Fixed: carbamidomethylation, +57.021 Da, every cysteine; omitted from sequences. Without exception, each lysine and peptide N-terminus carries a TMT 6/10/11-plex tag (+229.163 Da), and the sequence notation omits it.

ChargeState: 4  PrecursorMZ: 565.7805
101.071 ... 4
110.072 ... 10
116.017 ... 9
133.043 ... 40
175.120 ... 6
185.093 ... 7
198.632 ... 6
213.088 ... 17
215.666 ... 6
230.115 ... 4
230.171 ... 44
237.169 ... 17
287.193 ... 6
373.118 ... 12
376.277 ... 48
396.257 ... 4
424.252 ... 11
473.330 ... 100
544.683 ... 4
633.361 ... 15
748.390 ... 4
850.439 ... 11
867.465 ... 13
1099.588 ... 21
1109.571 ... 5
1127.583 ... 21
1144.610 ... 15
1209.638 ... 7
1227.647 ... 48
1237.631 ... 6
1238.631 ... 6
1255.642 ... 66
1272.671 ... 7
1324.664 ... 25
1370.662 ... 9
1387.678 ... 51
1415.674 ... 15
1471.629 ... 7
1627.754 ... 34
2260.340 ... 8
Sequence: GHTGERPYQCPDCPK (confident, 99%)
Modified residues: only the fixed ones | Calculated monoisotopic mass: 2259.0931 Da | Mass error: -0.1 ppm | Matched intensity: 85% | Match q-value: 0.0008 | Protein match: Zinc finger protein 628 (ZNF628, Q5EBL2) | Taxon: Homo sapiens | Order taken from the database: T3-R6, P7-Y8
Marked peaks: 376.277: y1, 473.330: y2, 237.169: y2(2+), 633.361: y3, 748.390: y4, 287.193: b1, 424.252: b2, 867.465: b6, 1127.583: b8, 1255.642: b9, 1415.674: b10, 1627.754: b12, 850.439: b6-NH3, 1109.571: b8-H2O, 1237.631: b9-H2O, 396.257: a2, 1099.588: a8, 1227.647: a9, 1387.678: a10, 185.093: int(PD-CO), 213.088: int(PD), 373.118: int(CPD), 101.071: immonium Q, 110.072: immonium H, 133.043: immonium C(cam), 230.171: intact tag, 1238.631: b9-H2O M+1

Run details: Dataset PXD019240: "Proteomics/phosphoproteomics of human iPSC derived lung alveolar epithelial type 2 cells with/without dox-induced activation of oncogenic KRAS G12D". Source species: Homo sapiens. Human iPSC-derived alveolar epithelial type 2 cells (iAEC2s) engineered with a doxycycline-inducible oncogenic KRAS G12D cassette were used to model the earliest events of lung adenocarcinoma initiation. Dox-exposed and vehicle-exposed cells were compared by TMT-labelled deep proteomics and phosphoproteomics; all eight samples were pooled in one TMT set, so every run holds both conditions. Experimental condition: strain: iPSC line with NKX2-1 GFP and SFTPC tdTomato reporters; material: iPSC-derived alveolar epithelial type 2 cells; genotype: doxycycline-inducible KRAS G12D in AAVS1; extract: whole proteome; tmt mix: doxycycline vs vehicle. Peptides were generated by digestion with trypsin. Data were collected on Q Exactive HF-X. Where isotope peaks gave a fragment's charge, it was converted to its singly charged m/z.